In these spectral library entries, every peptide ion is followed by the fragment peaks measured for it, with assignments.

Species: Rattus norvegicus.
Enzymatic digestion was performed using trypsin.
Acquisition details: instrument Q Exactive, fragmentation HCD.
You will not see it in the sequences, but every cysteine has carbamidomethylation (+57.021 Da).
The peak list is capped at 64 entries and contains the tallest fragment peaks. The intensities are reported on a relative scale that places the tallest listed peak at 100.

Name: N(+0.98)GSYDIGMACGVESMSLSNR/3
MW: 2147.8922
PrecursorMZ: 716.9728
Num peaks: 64
141.102 7
147.112 18
173.129 7
175.119 18 y1
185.165 26
186.124 8
191.118 81
199.072 18
199.180 11
201.123 13
211.145 7
213.161 22
215.139 11
217.082 39
219.113 41
223.107 8
227.176 8
242.077 7 b3-H2O
244.093 6
245.077 39
294.181 7
312.192 6
316.114 19
333.213 20
353.160 18
358.162 15
376.194 26 y3
435.188 12
441.198 7
446.295 7
459.208 11
463.182 18
489.280 16 y4
517.277 9
520.166 7 b5-H2O
530.255 8
532.289 6
547.343 18
576.313 46 y5
604.789 9
651.263 8 b6
676.396 8
707.355 18 y6
757.482 100
791.423 6
794.384 42 y7
839.327 8 b8
858.529 100
862.457 18
905.411 10 y8-H2O
923.424 52 y8
925.514 14
971.613 82
1022.492 14 y9
1033.548 20
1046.520 13
1079.512 15 y10
1100.660 15
1120.565 8
1127.405 7 b11
1208.551 10
1215.679 77
1221.614 19
1286.715 13
Confidence: fairly confident, 95%

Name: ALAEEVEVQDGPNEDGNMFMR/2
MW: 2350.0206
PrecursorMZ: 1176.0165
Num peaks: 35
145.603 13
175.119 25 y1
185.129 26 b2
201.088 55 internal AE
256.166 19 b3
300.787 40
306.160 18 y2
330.129 34 internal AEE
358.162 22 internal EEV
385.208 21 b4
453.233 26 y3
463.188 15
514.255 33 b5
613.322 30 b6
629.272 17
742.359 31 b7
743.373 22
755.334 39 y6
870.356 31 y7
971.295 16
999.399 16 y8
1210.500 34 y10
1212.522 15
1267.509 64 y11
1268.530 100
1382.543 34 y12
1383.543 48 y12 M+1
1493.583 18 y13-NH3
1494.590 32 y13-NH3 M+1
1510.588 24 y13
1511.601 67
1609.661 18 y14
1610.657 43
1611.686 25
1739.706 64
Confidence: confident, 99%

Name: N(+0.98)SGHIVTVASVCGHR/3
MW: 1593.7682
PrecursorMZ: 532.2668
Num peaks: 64
141.066 3
143.118 3
147.113 8
148.060 10
159.076 3
159.113 7
170.045 4
171.113 11
173.129 4
175.119 14 y1
180.102 5
185.129 4
187.071 7
187.145 7
197.129 6
201.123 5
215.139 22
218.150 6
225.098 3
231.099 12
239.175 4
249.108 100
249.138 3
251.151 4
254.150 7 internal TVA-H2O
270.145 5
272.160 12 internal TVA
284.197 22
287.172 13
300.155 4
344.181 13
357.251 8
362.192 12
367.233 17
369.198 12 y3
385.244 30
397.147 6 b4
401.204 11
447.203 7
482.239 4 a5
489.264 3
496.279 4
499.263 11
510.231 10 b5
514.288 28
529.230 34 y4
562.227 8
609.300 7 b6
628.299 13 y5
633.264 20
692.337 13 b7-H2O
710.346 10 b7
715.330 23 y6
719.345 11
746.345 7
786.364 18 y7
791.399 5 b8-H2O
809.413 7 b8
815.375 5
820.386 9
848.389 26
880.450 4 b9
885.435 3 y8
949.468 6 b10-H2O
Confidence: fairly confident, 90%

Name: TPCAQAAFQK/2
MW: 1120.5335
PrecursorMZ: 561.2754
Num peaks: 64
147.113 36 y1
153.102 8
165.102 8
171.113 64 a2
173.129 5
197.129 8
199.108 27 b2
200.103 8 internal AQ
204.080 22 internal CA-CO
230.096 26 internal PC-CO
232.075 13 internal CA
238.119 6
239.150 8
240.134 15
250.119 9
255.149 5
257.161 26 y2-H2O
258.091 41 internal PC
258.144 41 y2-NH3
271.140 11 internal AQA
272.175 8
275.171 24 y2
276.134 19 internal FQ
329.127 22 internal PCA
339.166 7
341.127 8 b3-H2O
342.176 8 internal AQAA
346.154 6
359.138 13 b3
360.134 18 internal CAQ
387.202 8
411.202 5
418.207 8 internal QAAF
422.240 39 y3
430.174 11 b4
431.171 9 internal CAQA
457.186 25 internal PCAQ
462.225 7 y8²⁺
489.248 6
493.278 30 y4
502.222 14
510.750 93 y9²⁺
528.222 12 internal PCAQA
558.234 11 b5
564.314 44 y5
599.260 23 internal PCAQAA
611.261 8 b6-H2O
629.271 14 b6
649.274 7
674.364 8
675.347 25 y6-NH3
682.298 14 b7-H2O
692.372 35 y6
700.308 21 b7
714.414 6
746.360 11
763.410 83 y7
820.393 9
821.397 17
847.373 6 b8
880.474 7
906.411 15 y8-NH3
923.439 100 y8
1020.490 12 y9
Confidence: confident, 99%

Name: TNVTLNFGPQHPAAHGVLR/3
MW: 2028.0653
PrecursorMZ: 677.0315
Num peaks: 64
141.102 10
147.113 7
169.097 15
171.076 8
173.129 15
175.119 34 y1
185.165 8
199.180 9
201.123 14
215.086 12
215.139 7
216.098 91 b2
217.137 13
226.119 8
228.135 10
232.111 100
256.144 9
260.106 54
288.203 9 y2
315.167 18 b3
373.190 12
381.177 7
459.256 31
503.255 9
513.317 16
548.320 25
607.280 9
620.340 16 y12²⁺
628.296 9
640.351 25
680.341 7 b13-H2O²⁺
694.374 10
735.340 36
736.367 32
737.382 33
738.370 9
750.372 8
750.893 18 y14²⁺
800.383 30
807.436 12 y15²⁺
820.480 79 y8
824.377 15
837.401 12
846.441 11
855.421 8
857.415 17
857.964 21 y16²⁺
865.420 11
866.426 17
907.487 11 y17²⁺
923.438 9
926.528 10
947.451 29
957.540 16 y9
979.463 25
980.471 42
1010.474 10
1076.501 32
1083.518 8
1092.552 16
1093.551 68
1182.646 7 y11
1239.657 14
1262.588 10
Confidence: confident, 99%